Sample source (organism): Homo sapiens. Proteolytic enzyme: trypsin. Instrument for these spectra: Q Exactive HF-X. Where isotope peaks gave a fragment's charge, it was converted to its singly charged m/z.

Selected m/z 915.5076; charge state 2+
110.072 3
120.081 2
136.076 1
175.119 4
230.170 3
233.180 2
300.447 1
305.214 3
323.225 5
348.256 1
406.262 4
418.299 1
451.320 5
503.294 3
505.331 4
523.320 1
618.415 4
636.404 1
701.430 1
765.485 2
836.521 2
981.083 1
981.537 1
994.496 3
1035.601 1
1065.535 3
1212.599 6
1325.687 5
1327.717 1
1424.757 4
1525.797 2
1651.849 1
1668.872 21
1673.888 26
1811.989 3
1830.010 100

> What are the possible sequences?
(tmtpro)-TVIFAGFSAESLAGR [secure, 99%]

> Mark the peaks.
y1 +R at 175.12, y5 at 503.29, y10 at 994.50, y11 +A at 1065.54, y12 +F at 1212.60, y13 +I at 1325.69, y14 +V at 1424.76, b1 +(tmtpro)-T at 406.26, b2 +V at 505.33, b3 +I at 618.42, b4 +F at 765.49, b5 +A at 836.52, b10 at 1327.72, precursor at 1830.01, Imm-F at 120.08, cleaved tag at 305.21

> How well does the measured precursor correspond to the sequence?
A theoretical m/z of 915.5077 puts the error at -0.1 ppm.